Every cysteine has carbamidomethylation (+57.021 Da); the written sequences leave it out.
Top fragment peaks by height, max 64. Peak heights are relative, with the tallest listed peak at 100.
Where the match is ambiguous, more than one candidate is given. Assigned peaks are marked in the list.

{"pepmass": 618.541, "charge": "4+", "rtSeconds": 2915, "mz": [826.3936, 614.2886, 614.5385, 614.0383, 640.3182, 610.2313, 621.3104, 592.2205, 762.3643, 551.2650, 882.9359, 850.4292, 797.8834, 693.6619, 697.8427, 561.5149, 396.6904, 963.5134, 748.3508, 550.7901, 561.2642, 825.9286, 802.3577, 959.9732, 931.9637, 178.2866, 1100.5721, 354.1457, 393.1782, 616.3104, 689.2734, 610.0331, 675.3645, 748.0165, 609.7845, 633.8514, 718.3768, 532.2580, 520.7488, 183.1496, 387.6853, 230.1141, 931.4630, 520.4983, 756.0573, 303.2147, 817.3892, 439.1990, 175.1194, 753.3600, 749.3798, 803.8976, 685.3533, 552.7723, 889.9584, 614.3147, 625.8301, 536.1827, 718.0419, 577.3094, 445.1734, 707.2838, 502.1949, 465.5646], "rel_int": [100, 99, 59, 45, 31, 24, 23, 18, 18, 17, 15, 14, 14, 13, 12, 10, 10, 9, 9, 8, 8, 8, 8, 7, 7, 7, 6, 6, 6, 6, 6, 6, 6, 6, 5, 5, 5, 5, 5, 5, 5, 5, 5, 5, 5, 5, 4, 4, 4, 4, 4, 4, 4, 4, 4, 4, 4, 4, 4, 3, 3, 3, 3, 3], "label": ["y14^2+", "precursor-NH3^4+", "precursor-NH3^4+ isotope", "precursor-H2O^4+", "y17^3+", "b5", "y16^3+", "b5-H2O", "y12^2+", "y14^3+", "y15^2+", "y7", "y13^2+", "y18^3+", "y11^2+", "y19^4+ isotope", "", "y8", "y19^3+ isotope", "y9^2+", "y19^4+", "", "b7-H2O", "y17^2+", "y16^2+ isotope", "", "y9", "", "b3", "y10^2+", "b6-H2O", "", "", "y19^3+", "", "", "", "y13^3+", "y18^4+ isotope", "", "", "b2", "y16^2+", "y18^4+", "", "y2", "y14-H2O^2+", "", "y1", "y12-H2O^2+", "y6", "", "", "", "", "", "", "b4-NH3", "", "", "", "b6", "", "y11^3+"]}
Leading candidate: QTYCGPIGAEYMHITSTEEKR (almost certain, 99%)
Chemical formula: C105H163N29O36S2
Monoisotopic mass: 2470.1257 Da
Cleavages seen: 16 of 20
Source protein: 2-oxoglutarate dehydrogenase E1 component (sucA, P0AFG5)
Residues: 162-182
Protein's organism: Escherichia coli
Precursor neutral mass: 2470.135 Da
Stretches of unproven order: Q1-T2, S16-E19

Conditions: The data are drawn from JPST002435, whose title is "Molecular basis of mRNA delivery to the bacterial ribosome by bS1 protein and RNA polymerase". The sample originates from Escherichia coli. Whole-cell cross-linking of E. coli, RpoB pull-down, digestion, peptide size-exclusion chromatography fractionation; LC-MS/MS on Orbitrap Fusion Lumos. Experimental condition: fraction: peptide SEC fraction 9. The protease used was trypsin. Data were collected with HCD fragmentation on Orbitrap Fusion Lumos.